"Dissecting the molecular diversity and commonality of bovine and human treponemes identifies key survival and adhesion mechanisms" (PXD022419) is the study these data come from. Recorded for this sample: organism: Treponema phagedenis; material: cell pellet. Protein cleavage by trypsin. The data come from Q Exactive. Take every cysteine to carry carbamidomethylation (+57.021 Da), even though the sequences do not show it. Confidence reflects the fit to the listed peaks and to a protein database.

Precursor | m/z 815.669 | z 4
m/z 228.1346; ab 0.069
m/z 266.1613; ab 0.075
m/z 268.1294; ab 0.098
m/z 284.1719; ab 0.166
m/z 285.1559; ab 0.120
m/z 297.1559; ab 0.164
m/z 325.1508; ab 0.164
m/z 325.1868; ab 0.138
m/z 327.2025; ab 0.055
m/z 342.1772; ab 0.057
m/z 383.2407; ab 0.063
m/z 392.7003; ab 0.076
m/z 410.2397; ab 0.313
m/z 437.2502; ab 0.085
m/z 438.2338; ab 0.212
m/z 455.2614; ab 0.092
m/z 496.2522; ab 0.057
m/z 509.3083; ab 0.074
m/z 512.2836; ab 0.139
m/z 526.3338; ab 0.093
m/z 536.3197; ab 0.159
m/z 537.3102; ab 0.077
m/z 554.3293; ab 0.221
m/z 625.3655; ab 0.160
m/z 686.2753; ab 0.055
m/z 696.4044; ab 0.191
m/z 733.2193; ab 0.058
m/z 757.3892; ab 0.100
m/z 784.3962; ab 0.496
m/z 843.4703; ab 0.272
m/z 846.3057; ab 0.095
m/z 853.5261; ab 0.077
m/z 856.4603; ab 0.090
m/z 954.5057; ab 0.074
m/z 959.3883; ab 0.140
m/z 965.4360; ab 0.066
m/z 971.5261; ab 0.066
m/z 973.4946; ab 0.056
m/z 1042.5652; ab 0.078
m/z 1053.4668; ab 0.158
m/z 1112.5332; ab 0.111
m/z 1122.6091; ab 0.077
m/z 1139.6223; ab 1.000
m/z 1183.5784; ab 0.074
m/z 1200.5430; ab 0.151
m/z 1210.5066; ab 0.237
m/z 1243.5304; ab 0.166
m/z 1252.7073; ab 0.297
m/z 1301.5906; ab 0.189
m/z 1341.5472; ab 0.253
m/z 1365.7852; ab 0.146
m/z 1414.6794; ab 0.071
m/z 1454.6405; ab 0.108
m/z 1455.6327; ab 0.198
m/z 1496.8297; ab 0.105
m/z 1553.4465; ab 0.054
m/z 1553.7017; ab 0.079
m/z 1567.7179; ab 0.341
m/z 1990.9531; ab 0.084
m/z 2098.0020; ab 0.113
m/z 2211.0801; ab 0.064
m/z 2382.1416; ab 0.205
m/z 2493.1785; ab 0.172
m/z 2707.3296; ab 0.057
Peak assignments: 284.1719 [y_2]; 383.2407 [y_3]; 512.2836 [y_4]; 625.3655 [y_5]; 696.4044 [y_6]; 843.4703 [y_7]; 971.5261 [y_8]; 1042.5652 [y_9]; 1139.6223 [y_10]; 1252.7073 [y_11]; 1365.7852 [y_12]; 1496.8297 [y_13]; 2098.0020 [y_18]; 2211.0801 [y_19]; 2382.1416 [y_21]; 973.4946 [y_26^3]; 285.1559 [b_3]; 342.1772 [b_4]; 455.2614 [b_5]; 554.3293 [b_6]; 266.1613 [y_2-18]; 954.5057 [y_8-17]; 2493.1785 [y_22-17]; 268.1294 [b_3-17]; 325.1508 [b_4-17]; 437.2502 [b_5-18]; 438.2338 [b_5-17]; 536.3197 [b_6-18]; 526.3338 [a_6]; 228.1346 [VQ internal]; 297.1559 [PAQ internal]; 325.1868 [PVQ internal]; 327.2025 [GVGI internal]; 410.2397 [LPAQ internal]; 496.2522 [PVQGN internal]
Top hit: QGVGIVPVQGNICSGCHMILPAQFAIEVHK
How sure: near certain
Share of listed intensity explained: 59% | Order not shown by the fragments: Q1-V3, P7-Q9, G10-N11, C13-H17, H29-K30